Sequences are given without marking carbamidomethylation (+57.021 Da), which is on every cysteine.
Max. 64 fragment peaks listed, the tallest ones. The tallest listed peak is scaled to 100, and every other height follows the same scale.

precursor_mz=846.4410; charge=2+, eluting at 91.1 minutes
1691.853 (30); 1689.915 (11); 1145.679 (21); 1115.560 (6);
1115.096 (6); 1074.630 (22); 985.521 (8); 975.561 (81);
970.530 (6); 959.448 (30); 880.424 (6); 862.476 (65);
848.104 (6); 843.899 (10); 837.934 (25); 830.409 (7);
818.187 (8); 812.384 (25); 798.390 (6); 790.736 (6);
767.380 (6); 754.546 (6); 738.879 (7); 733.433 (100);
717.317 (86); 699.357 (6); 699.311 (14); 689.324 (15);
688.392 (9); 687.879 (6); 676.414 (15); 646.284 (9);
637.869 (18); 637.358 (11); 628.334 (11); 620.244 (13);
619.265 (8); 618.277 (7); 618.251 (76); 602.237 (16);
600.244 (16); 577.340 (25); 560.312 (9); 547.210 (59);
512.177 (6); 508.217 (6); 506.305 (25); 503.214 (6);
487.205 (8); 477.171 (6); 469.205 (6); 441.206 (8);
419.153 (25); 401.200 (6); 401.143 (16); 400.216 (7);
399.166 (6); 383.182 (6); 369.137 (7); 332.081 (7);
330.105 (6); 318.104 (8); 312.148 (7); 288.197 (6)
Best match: ADMTQAVLEGVAFGLR(me)
Probability: 85%
Modifications: methylation on R16; Molecular formula: C74H122N20O23S; Error: -2.2 ppm; Intensity explained: 71%; Observed mass: 1690.867 Da; Residues the ladder does not order: A1-M3, F13-R16
Ions assigned:
m/z 506.31: y4
m/z 577.34: y5
m/z 676.41: y6
m/z 733.43: y7
m/z 862.48: y8
m/z 975.56: y9
m/z 1074.63: y10
m/z 1145.68: y11
m/z 637.36: y12^2
m/z 687.88: y13^2
m/z 419.15: b4
m/z 547.21: b5
m/z 618.25: b6
m/z 717.32: b7
m/z 830.41: b8
m/z 959.45: b9
m/z 1115.56: b11
m/z 560.31: y5-NH3
m/z 401.14: b4-H2O
m/z 600.24: b6-H2O
m/z 699.31: b7-H2O
m/z 812.38: b8-H2O
m/z 689.32: a7
m/z 837.93: prec-NH3^2
m/z 400.22: internal TQAV

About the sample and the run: enzyme=trypsin.